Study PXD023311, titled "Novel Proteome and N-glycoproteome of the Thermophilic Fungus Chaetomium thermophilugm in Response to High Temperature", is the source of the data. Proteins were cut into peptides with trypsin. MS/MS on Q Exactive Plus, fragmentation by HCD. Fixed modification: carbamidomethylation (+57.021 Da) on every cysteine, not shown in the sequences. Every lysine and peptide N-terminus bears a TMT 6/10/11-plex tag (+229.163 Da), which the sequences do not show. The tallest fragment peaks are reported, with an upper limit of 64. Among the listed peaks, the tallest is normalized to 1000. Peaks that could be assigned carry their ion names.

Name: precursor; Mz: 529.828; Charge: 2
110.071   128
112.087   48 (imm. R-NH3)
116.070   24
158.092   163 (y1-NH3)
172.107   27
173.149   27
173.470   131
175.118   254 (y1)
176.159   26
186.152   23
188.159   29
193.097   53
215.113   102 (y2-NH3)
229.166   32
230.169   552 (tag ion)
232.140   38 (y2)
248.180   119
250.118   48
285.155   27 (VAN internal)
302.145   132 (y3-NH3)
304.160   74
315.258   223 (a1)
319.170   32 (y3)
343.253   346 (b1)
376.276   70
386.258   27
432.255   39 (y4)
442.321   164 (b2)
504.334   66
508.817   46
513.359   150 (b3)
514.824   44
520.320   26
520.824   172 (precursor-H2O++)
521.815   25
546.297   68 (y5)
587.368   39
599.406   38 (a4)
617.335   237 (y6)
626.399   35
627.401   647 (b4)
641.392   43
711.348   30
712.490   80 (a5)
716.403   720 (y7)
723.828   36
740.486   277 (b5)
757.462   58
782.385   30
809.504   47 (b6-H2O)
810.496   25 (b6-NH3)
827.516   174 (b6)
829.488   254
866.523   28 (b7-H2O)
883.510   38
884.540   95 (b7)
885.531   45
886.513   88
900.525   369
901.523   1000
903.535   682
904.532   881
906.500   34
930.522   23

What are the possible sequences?
IVANISGR
ID confidence: 0.99
Competing matches: -